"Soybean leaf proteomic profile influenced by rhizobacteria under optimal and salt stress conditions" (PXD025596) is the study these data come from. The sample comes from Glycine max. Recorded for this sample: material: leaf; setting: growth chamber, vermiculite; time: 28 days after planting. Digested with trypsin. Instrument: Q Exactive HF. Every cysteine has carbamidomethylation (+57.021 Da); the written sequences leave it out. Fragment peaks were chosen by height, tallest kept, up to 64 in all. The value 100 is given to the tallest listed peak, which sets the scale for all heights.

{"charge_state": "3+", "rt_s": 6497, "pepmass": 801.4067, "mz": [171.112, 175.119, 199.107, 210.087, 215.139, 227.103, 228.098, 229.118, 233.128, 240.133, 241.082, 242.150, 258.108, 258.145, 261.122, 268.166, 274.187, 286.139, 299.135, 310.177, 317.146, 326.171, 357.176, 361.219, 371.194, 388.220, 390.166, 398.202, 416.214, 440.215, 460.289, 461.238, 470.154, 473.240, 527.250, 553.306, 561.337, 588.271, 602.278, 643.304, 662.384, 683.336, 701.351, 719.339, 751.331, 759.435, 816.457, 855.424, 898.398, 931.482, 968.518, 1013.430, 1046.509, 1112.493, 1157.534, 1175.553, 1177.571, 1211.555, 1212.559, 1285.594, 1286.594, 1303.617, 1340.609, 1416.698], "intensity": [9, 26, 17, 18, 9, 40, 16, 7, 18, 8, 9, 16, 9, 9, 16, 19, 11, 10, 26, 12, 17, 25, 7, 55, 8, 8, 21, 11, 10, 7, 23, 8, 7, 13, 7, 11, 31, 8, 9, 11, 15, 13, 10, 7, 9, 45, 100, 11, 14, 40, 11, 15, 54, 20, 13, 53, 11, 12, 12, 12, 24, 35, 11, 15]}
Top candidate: GTSAVEGVATLIQEDDGPTTVSVR (firm, 99%)
PTMs: none | Molecular formula: C100H168N28O40 | Calculated mass: 2401.1973 Da | Share of listed intensity explained: 70% | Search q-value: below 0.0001 | Species: Glycine max
Annotated peaks: internal AV (171.11), y1 (175.12), internal PT (199.11), internal TL (215.14), b3-H2O (228.10), internal VE (229.12), internal SAV-H2O (240.13), internal IQ (242.15), internal QE (258.11), internal SAV (258.15), y2 (274.19), internal VEG (286.14), b4-H2O (299.14), b4 (317.15), internal AVEG (357.18), y3 (361.22), internal IQE (371.19), a5 (388.22), b5-H2O (398.20), b5 (416.21), y4 (460.29), b6-H2O (527.25), y5 (561.34), b7 (602.28), y12-H2O 2+ (643.30), y6 (662.38), b8-H2O (683.34), b8 (701.35), y7 (759.44), y8 (816.46), b10-H2O (855.42), y9 (931.48), y10 (1046.51), y11-H2O (1157.53), y11 (1175.55), y12-H2O (1285.59), y12-NH3 (1286.59), y12 (1303.62), y13 (1416.70)
Further peaks fit a co-eluting peptide: YPEVVDFYDYYK, charge 2, m/z 800.86; its peaks: b2 (261.12), y2 (310.18), b3 (390.17), y3 (473.24), y5 (751.33), y6 (898.40), y7 (1013.43), y8 (1112.49), y9 (1211.56), y10 (1340.61)